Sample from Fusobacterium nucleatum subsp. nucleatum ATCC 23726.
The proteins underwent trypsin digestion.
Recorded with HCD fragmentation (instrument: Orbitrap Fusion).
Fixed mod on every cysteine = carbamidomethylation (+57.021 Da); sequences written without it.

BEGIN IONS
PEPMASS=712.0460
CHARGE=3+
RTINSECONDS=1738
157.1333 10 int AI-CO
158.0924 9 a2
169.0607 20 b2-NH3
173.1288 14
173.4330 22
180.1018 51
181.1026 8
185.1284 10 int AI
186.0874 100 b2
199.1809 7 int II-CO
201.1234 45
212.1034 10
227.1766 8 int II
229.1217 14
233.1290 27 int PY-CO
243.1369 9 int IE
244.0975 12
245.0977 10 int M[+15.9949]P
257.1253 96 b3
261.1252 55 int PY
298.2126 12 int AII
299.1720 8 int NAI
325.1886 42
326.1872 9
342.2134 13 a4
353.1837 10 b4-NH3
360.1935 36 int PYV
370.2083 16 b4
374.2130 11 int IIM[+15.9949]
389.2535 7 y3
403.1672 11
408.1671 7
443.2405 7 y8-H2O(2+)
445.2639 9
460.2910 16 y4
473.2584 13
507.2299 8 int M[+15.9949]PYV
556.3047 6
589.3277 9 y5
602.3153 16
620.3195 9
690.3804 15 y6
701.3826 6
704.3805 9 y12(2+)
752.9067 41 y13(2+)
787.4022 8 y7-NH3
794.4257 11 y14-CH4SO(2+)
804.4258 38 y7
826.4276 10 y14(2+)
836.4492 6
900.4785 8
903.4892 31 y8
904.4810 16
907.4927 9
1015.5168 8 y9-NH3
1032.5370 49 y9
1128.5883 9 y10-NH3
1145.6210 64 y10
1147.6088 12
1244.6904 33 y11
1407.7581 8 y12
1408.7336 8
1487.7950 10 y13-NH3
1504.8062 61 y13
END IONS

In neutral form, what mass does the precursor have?
Take the m/z, subtract 1.00728, multiply what remains by 3, and you get 2133.116 Da.

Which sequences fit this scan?
ANAIIM[+15.9949]PYVIEVNTEANKK
Match probability: 99%

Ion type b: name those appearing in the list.
b2, b3 and b4.

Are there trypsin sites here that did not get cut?
Total missed: 1 (after K18).

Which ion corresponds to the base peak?
The peak at m/z 186.0874 is assigned to b2, which represents the first 2 residues (AN), charge 1+.

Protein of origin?
Alcohol dehydrogenase, iron-dependent (adh, D5REA9), residues 265 to 283.